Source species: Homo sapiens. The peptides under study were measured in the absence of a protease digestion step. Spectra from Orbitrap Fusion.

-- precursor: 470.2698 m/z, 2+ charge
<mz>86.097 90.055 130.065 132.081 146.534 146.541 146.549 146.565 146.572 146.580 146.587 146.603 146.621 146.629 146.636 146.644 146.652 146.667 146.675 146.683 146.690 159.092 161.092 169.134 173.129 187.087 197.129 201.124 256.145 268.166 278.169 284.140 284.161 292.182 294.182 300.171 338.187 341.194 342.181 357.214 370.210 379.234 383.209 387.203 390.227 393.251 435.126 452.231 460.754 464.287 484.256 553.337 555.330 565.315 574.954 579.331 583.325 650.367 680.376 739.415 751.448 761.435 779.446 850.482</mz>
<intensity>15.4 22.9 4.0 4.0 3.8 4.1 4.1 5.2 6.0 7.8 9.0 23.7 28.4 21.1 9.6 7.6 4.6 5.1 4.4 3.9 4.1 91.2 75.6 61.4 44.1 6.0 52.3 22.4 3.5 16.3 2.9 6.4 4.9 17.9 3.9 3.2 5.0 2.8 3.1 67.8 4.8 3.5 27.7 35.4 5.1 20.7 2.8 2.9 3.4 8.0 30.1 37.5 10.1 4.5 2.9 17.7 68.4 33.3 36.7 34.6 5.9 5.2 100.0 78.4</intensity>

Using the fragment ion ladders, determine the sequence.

The precursor at m/z 470.2698 with charge 2+ has a neutral mass of 938.525 Da.

The y ions, taken from the C-terminus, build up from water plus a proton (19.018):
y1 90.055: +71.037 = A
y2 161.092: +71.037 = A
y4 357.214: +196.122 = possibly P + V (order not shown)
y6 553.337: +196.123 = possibly P + V (order not shown)
y7 739.415: +186.078 = W
From: last y ion; to: whole peptide (MH+); difference: 200.12 = possibly L/I + S, or T + V (order not shown)

Reading from the N-terminal end, the b series starts at a proton (1.007):
b2 201.124: +200.117 = possibly L/I + S, or T + V (order not shown)
b3 387.203: +186.079 = W
b4 484.256: +97.053 = P
b5 583.325: +99.069 = V
b6 680.376: +97.051 = P
b7 779.446: +99.070 = V
b8 850.482: +71.036 = A
From the final b ion to the full peptide (MH+, water subtracted): 71.04 = A

Sequence with mass gaps: [200.117 Da]WPVPVAA.

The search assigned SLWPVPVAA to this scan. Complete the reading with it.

Gap 200.117 -> SL (200.116)
Calculated mass 938.523 Da; observed 938.525 Da.

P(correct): 99%
Fragment assignments: 86.097 (imm(L/I)) | 90.055 (y1) | 159.092 (imm(W)) | 161.092 (y2) | 169.134 (internal-PV-CO) | 173.129 (a2) | 197.129 (internal-PV) | 201.124 (b2) | 256.145 (internal-WP-CO) | 268.166 (internal-PVA) | 284.140 (internal-WP) | 294.182 (internal-PVP) | 300.171 (internal-LW) | 357.214 (y4) | 383.209 (internal-WPV) | 387.203 (b3) | 393.251 (internal-PVPV) | 464.287 (internal-PVPVA) | 484.256 (b4) | 553.337 (y6) | 555.330 (a5) | 565.315 (b5-H2O) | 583.325 (b5) | 680.376 (b6) | 739.415 (y7) | 751.448 (a7) | 761.435 (b7-H2O) | 779.446 (b7) | 850.482 (b8)